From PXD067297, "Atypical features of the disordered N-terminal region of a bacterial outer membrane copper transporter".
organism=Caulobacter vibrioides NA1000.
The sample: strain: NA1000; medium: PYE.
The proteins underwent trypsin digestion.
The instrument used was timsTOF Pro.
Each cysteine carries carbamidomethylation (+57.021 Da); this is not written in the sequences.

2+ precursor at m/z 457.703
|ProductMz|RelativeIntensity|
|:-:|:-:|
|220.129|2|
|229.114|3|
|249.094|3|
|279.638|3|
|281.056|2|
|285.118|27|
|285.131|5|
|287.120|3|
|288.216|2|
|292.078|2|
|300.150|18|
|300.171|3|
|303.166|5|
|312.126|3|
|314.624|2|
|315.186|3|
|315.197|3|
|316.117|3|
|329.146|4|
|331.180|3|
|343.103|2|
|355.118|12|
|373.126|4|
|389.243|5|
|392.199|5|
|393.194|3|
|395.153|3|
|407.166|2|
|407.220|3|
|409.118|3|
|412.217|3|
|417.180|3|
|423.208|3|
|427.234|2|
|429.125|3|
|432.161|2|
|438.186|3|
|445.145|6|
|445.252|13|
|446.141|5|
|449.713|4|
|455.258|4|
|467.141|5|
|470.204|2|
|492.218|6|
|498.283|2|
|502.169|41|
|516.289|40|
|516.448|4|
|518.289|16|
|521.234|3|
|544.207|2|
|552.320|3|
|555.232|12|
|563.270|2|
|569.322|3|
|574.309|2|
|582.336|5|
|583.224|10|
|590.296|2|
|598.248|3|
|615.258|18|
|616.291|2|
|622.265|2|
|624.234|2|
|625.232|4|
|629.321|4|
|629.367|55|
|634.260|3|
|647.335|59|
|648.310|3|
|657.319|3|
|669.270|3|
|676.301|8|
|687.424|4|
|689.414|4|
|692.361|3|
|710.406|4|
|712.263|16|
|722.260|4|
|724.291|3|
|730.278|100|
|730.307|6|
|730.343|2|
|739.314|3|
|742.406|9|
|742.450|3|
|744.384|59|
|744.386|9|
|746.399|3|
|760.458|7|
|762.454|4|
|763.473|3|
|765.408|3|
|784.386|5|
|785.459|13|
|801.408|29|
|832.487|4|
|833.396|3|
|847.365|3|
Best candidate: ALDLGCHE
Estimated probability: 98%
Chemical formula: C37H59N11O14S | Calculated monoisotopic mass: 913.3964 Da | Explained intensity: 29% | Bonds covered: 5 of 7 | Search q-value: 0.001 | Species: Caulobacter vibrioides | Specificity: one end was not made by the enzyme
Interpreted peaks: 285.118 y2, 300.150 b3, 355.118 internal-GCH, 445.145 y3, 502.169 y4, 615.258 y5, 712.263 y6-H2O, 730.278 y6